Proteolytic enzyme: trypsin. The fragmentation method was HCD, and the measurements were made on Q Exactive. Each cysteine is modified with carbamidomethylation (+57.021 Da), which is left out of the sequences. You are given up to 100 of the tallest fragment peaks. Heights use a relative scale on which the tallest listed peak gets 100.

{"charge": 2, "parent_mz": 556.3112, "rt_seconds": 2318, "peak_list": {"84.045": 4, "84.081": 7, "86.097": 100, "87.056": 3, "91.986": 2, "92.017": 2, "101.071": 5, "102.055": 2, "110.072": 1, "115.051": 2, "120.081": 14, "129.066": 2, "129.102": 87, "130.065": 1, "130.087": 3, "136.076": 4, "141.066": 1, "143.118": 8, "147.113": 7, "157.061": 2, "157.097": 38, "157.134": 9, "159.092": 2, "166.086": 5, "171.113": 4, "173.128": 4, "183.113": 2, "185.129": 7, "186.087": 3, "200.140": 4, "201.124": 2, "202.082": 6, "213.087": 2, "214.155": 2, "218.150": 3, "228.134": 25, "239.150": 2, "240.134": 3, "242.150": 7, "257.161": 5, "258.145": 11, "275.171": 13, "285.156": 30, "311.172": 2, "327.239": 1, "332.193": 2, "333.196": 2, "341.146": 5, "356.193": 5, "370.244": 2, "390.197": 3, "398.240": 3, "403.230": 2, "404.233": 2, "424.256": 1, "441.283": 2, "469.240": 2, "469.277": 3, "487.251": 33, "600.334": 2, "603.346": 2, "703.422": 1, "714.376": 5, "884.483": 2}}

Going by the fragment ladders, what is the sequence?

The precursor appears at m/z 556.3112 with charge 2+; its neutral mass is 1110.608 Da.

Here is the y series, read from the C-terminus and starting from water plus a proton (19.018):
y1 147.113: +128.095 = K
y2 275.171: +128.058 = Q
y3 390.197: +115.026 = D
y4 487.251: +97.054 = P
y5 600.334: +113.083 = L/I
y6 714.376: +114.042 = N
y8 884.483: +170.107 = a mass that would fit A + V, or G + L/I
Last y ion to MH+: 227.13 = a mass that would fit A + R, or L/I + N, or Q + V

From a start of one proton (1.007), the b ions read from the N-terminal end:
b ion 157.097: +156.090 = a mass that would fit R, or G + V
b ion 228.134: +71.037 = A
b ion 285.156: +57.022 = G
b ion 398.240: +113.084 = L/I

The steps fix {156.090}AGLNLPDQK, where a mass stands for residues that they leave open. Mass does not tell L from I, so L stands for either.

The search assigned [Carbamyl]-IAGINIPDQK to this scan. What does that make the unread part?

- [Carbamyl]-I: calculated 156.090, observed 156.090
The whole peptide comes to 1110.603 Da, against 1110.608 measured.

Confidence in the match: highly likely
Identified fragments: imm(Q-NH3) at 84.045, imm(K-NH3) at 84.081, imm(L/I) at 86.097, imm(N) at 87.056, imm(Q) at 101.071, internal AG at 129.066, a1+ at 129.102, y1-NH3+ at 130.087, internal GI-CO at 143.118, y1+ at 147.113, b1+ at 157.097, internal GI at 171.113, a2+ at 200.140, internal PD at 213.087, b2+ at 228.134, internal AGI at 242.150, a3+ at 257.161, y2-NH3+ at 258.145, y2+ at 275.171, b3+ at 285.156, internal PDQ at 341.146, internal AGIN at 356.193, a4+ at 370.244, y3+ at 390.197, b4+ at 398.240, y4-H2O+ at 469.240, y4+ at 487.251, y5+ at 600.334, y6+ at 714.376, y8+ at 884.483